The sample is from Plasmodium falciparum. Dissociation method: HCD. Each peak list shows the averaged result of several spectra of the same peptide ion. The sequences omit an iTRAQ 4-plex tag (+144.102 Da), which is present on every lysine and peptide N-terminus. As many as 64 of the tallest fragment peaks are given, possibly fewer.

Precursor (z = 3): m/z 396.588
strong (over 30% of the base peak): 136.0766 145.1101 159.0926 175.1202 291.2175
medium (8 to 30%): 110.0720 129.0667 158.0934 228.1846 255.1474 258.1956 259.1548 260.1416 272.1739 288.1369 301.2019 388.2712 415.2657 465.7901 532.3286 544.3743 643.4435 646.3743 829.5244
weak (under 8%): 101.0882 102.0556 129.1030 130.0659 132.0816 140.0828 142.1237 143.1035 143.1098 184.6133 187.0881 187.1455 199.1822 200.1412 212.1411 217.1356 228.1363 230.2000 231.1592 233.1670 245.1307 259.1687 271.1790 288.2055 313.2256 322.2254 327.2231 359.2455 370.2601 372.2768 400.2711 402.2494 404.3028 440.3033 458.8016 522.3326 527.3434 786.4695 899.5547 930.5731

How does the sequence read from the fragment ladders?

Taking the precursor at m/z 396.588 with its charge of 3+, we get a neutral mass of 1186.742 Da.

Reading the y ions from the C-terminus, with water plus a proton (19.018) as the start:
y1 175.1202: +156.1024 = R
y2 272.1739: +97.0537 = P
y3 544.3743: +272.2004 = K(+144.10)
y4 643.4435: +99.0692 = V
y5 829.5244: +186.0809 = W
y6 930.5731: +101.0487 = T
From the final y ion to the full peptide (MH+): 257.18 = L/I with the terminal +144.10

b ladder as read from the N-terminus, with a proton (1.007) as the base:
b1 258.1956: +257.1883 = L/I with the terminal +144.10
b2 359.2455: +101.0499 = T

Peptide matched to the spectrum: ITWVKPR, computed mass 1186.743 Da. Caveat: nothing in these steps tells L from I.

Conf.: 99%
Fragment annotation:
y1: 175.1202
y2: 272.1739
y3: 544.3743
y4: 643.4435
y4++: 322.2254
y5: 829.5244
y5++: 415.2657
y6: 930.5731
y6++: 465.7901
b1: 258.1956
b2: 359.2455
b5++: 458.8016
y1-NH3: 158.0934
y2-NH3: 255.1474
y3-NH3: 527.3434
a1: 230.2000
immonium W: 159.0926
whole tag: 145.1101